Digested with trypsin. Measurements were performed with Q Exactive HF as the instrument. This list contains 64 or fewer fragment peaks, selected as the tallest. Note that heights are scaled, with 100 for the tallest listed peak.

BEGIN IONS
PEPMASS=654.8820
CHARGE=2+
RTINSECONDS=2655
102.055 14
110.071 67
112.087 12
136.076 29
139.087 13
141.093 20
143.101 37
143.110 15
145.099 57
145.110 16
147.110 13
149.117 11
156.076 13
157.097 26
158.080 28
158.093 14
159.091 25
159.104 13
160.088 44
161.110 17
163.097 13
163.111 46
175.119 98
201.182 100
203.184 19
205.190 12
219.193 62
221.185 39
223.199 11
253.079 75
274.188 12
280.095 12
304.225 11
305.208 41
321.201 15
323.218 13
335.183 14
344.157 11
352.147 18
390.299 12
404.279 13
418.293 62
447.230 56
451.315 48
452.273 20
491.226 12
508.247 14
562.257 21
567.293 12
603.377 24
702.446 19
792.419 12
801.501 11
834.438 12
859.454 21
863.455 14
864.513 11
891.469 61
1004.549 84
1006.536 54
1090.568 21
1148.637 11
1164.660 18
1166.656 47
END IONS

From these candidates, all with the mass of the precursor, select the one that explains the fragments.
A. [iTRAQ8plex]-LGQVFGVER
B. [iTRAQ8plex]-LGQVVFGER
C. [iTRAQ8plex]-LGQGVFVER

It is B, [iTRAQ8plex]-LGQVVFGER.

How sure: 99%
Labelled peaks:
immonium E 102.055
immonium R-NH3 112.087
y1-NH3 158.093
y1 175.119
y3-NH3 344.157
a1 390.299
b1 418.293
y4-NH3 491.226
y4 508.247
b3 603.377
b4 702.446
b5 801.501
y7 834.438
y8 891.469